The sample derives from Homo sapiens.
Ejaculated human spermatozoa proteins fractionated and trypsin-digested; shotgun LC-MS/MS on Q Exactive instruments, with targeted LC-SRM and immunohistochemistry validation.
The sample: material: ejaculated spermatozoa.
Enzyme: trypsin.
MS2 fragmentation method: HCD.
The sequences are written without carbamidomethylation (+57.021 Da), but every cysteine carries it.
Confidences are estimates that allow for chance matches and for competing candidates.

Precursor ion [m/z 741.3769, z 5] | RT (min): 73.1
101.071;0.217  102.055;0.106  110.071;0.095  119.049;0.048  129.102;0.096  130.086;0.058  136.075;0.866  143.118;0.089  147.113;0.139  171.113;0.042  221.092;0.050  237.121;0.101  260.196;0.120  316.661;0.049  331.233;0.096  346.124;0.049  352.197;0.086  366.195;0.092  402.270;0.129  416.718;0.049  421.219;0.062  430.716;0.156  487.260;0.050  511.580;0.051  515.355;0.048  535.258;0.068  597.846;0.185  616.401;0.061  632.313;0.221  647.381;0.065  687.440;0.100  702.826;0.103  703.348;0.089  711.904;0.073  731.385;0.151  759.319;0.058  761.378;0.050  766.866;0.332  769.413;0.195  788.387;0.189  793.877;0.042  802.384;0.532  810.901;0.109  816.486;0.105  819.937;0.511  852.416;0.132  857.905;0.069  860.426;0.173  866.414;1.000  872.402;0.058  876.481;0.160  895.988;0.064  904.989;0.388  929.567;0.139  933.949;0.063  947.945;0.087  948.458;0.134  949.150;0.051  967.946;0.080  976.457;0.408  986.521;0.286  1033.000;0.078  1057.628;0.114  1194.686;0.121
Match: TYRPNVELCRDQAQYGLTDEVHQLEATIAALK (secure, 99%)
Mass error: +0.3 ppm | Bonds covered: 25 of 31 | Source protein: Tektin-2 (TEKT2, Q9UIF3) | Observed mass: 3701.848 Da | Residues the ladder does not order: T1-R3, P4-N5, C9-Q12
Peak assignments:
ion	m/z
y1	147.11
y2	260.20
y3	331.23
y4	402.27
y5	515.36
y6	616.40
y7	687.44
y8	816.49
y9	929.57
y10	1057.63
y11	1194.69
y11²⁺	597.85
y12²⁺	647.38
y13²⁺	711.90
y14²⁺	769.41
y15²⁺	819.94
y16²⁺	876.48
y17²⁺	904.99
y18²⁺	986.52
b3	421.22
b5	632.31
b5²⁺	316.66
b6	731.39
b6²⁺	366.20
b7	860.43
b7²⁺	430.72
b8²⁺	487.26
b12²⁺	766.87
b12³⁺	511.58
b13²⁺	802.38
b13³⁺	535.26
b14²⁺	866.41
b15²⁺	947.95
b16²⁺	976.46
b17²⁺	1033.00
y1-H2O	129.10
y1-NH3	130.09
y17-H2O²⁺	895.99
b13-NH3²⁺	793.88
b14-NH3²⁺	857.91
b16-NH3²⁺	967.95
a2	237.12
GL-CO internal	143.12
GL internal	171.11
YG internal	221.09
TDE internal	346.12
immonium Q	101.07
immonium E	102.06
immonium H	110.07
immonium Y	136.08